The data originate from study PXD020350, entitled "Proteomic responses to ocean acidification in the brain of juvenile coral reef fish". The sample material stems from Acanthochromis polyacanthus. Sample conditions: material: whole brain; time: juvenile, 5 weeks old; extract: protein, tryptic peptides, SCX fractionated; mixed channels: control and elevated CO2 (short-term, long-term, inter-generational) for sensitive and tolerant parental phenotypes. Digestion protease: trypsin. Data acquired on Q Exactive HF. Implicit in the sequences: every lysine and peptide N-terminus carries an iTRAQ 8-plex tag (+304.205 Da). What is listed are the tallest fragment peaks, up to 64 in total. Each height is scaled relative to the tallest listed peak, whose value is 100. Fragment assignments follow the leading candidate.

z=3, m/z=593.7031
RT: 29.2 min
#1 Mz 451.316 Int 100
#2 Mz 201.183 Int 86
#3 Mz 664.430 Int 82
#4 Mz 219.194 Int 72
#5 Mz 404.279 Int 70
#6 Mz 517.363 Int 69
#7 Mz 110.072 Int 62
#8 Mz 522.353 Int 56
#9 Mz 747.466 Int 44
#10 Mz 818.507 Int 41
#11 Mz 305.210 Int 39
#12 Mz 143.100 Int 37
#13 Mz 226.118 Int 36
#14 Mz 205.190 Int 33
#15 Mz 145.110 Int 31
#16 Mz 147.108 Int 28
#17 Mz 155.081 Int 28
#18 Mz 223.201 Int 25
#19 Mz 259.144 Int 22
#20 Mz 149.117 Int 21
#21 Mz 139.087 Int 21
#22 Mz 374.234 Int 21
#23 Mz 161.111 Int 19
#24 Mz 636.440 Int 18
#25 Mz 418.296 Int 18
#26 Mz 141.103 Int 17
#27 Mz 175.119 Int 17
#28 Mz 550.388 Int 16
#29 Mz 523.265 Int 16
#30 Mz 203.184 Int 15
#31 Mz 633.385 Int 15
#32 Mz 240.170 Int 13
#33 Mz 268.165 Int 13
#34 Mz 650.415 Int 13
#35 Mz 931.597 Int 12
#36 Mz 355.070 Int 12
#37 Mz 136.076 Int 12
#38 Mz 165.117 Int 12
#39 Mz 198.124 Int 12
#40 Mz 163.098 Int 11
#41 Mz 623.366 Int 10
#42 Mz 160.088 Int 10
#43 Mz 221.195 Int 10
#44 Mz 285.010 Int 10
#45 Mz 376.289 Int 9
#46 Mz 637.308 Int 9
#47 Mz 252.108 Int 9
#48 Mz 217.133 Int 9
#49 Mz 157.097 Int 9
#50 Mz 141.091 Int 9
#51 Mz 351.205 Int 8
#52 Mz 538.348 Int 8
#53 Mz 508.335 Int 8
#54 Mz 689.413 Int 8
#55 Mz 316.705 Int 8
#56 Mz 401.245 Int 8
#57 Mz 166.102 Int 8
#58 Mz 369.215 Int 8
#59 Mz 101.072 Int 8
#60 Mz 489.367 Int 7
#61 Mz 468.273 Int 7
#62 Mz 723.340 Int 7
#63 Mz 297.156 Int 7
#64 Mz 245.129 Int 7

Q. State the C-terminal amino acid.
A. Lysine, K.

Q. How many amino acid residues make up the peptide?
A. Its length is 11 residues.

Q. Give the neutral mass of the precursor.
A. Take the m/z, subtract 1.00728, multiply what remains by 3, and you get 1778.087 Da.

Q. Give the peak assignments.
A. {"451.32": "y1+", "522.35": "y2+", "650.42": "y3+", "747.47": "y4+", "374.23": "y4++", "404.28": "b1+", "517.36": "b2+", "664.43": "b3+", "818.51": "b5+", "931.60": "b6+", "633.39": "y3-NH3+", "623.37": "y9-NH3++", "376.29": "a1+", "489.37": "a2+", "636.44": "a3+", "268.17": "internal PGI", "297.16": "internal PQA", "369.22": "internal PGIT", "101.07": "immonium Q", "305.21": "tag ion"}

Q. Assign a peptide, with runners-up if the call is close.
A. VLFPGITPQAK (99%)